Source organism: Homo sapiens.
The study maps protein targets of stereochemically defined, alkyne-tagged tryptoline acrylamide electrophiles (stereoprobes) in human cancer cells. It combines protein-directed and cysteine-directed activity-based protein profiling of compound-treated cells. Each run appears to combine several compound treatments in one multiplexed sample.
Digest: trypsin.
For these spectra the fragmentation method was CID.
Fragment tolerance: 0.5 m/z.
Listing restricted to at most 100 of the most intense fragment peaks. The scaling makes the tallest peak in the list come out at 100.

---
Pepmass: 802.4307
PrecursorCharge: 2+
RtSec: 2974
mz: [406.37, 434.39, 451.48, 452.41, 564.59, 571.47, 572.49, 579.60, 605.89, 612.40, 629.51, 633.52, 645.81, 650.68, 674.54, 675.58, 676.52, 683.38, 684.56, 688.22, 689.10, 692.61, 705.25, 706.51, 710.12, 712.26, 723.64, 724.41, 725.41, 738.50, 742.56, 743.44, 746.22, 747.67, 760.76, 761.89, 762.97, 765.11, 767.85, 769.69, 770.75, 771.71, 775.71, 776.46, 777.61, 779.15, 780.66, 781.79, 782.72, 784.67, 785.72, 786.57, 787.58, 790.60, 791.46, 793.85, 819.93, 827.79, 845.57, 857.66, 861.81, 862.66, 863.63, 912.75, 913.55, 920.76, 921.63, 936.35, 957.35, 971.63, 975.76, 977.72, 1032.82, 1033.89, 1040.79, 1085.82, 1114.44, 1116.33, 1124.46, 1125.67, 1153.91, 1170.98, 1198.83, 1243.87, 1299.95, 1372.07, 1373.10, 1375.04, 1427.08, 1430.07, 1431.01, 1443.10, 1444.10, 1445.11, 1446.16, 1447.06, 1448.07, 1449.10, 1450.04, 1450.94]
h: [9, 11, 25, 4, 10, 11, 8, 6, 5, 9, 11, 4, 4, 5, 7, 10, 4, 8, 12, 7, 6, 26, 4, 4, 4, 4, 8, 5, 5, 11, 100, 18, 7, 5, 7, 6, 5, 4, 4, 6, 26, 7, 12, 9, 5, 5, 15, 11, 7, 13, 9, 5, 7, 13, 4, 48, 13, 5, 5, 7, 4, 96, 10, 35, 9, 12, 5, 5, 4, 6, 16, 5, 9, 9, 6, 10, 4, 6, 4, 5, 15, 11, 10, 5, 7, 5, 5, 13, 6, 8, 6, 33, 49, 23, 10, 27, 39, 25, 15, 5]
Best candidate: (+304.21)-TLNNDLGPNWR, probability 99%
Mods: a TMTpro tag on the N-terminus | Chemical formula: C64[13C]7H111N19[15N]2O21 | Theoretical neutral mass: 1602.8439 Da | Explained intensity: 32% | Backbone bonds with an ion: 9 of 10 | Source protein: Atypical kinase COQ8A, mitochondrial (COQ8A, Q8NI60) | Location: 315-325 | Observed mass: 1602.847 Da | Residues the ladder does not order: P8-N9
What each peak is: y6 = 742.56 | b5 = 862.66 | parent-H2O++ = 793.85 | y6 iso1 = 743.44 | b6 = 975.76 | y5 = 629.51 | y9 = 1085.82 | b5 iso1 = 863.63 | y10 = 1198.83 | b7 = 1032.82 | y5-NH3 = 612.40 | b1 = 406.37 | b10 = 1430.07 | y7 = 857.66 | b10 iso1 = 1431.01 | y8 = 971.63 | b9 = 1243.87 | b5-NH3 = 845.57 | b4 = 747.67 | b3 = 633.52